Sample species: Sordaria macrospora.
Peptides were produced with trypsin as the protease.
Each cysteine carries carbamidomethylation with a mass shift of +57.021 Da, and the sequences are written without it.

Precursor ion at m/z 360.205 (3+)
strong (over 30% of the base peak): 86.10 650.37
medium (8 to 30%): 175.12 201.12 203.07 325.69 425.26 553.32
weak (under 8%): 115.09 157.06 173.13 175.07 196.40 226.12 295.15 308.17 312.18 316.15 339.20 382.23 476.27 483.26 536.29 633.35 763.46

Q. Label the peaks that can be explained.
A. 175.12 = y1; 312.18 = y2; 425.26 = y3; 553.32 = y4; 650.37 = y5; 325.69 = y5(2+); 763.46 = y6; 382.23 = y6(2+); 483.26 = y8(2+); 201.12 = b2; 316.15 = b3; 295.15 = y2-NH3; 536.29 = y4-NH3; 633.35 = y5-NH3; 173.13 = a2; 175.07 = int. SD-CO; 203.07 = int. SD; 226.12 = int. PQ; 339.20 = int. LPQ; 86.10 = immonium L/I

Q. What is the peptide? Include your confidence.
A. ISDLPQLHR, 99%

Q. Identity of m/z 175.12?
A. m/z 175.12: y1, the last residue (R), charge 1+.

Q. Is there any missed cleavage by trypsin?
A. The peptide contains none.

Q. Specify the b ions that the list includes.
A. b2 and b3.